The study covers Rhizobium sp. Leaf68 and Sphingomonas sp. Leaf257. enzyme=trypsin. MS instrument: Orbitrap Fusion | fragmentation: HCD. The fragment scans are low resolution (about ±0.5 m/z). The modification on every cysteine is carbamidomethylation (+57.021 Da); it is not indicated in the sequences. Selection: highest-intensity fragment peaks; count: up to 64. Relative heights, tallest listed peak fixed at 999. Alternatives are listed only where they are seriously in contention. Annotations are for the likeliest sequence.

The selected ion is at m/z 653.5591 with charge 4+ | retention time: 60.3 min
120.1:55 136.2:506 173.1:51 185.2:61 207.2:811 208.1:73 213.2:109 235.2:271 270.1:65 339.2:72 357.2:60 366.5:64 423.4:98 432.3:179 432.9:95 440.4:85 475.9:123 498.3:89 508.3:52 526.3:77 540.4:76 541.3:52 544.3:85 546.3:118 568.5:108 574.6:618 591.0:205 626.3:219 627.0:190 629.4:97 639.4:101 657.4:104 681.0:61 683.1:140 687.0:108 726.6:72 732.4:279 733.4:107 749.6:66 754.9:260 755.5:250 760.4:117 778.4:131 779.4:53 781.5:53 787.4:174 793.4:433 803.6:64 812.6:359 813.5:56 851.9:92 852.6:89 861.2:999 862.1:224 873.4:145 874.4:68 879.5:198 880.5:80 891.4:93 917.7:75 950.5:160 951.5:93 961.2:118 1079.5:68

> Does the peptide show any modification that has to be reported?
No.

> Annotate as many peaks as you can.
y4 = 546.3, y6 +GE = 732.4, y7 +F = 879.5, y7++ = 440.4, y8 +A = 950.5, y8++ = 475.9, y9 +E = 1079.5, y9++ = 540.4, y10++ +T = 591.0, y11++ +A = 626.3, y12++ +I = 683.1, y13++ +S = 726.6, y14++ +G = 754.9, y15++ +D = 812.6, y16++ +P = 861.2, y16+++ = 574.6, y17++ +I = 917.7, y18++ +S = 961.2, y19+++ +H = 687.0, y21+++ +TS = 749.6, y22+++ +M = 793.4, b2 +AY = 235.2, b7 = 778.4, b8 +I = 891.4, y5-H2O = 657.4, y15-H2O++ = 803.6, b7-H2O = 760.4, b8-H2O = 873.4, a2 = 207.2, a5 = 526.3, imm. F = 120.1, imm. Y = 136.2, y6 isotope = 733.4, b7 isotope = 779.4, b8-H2O isotope = 874.4, y7 isotope = 880.5, y8 isotope = 951.5

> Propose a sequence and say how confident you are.
AYMTSHSIPDGSIATEAFGEQRDK
Est. probability: 99%

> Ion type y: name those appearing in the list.
y4, y6, y7, y8, y9, y10, y11, y12, y13, y14, y15, y16, y17, y18, y19, y21 and y22.

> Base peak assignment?
The peak at m/z 861.2 is assigned to y16++, which represents the last 16 residues (PDGSIATEAFGEQRDK), charge 2+.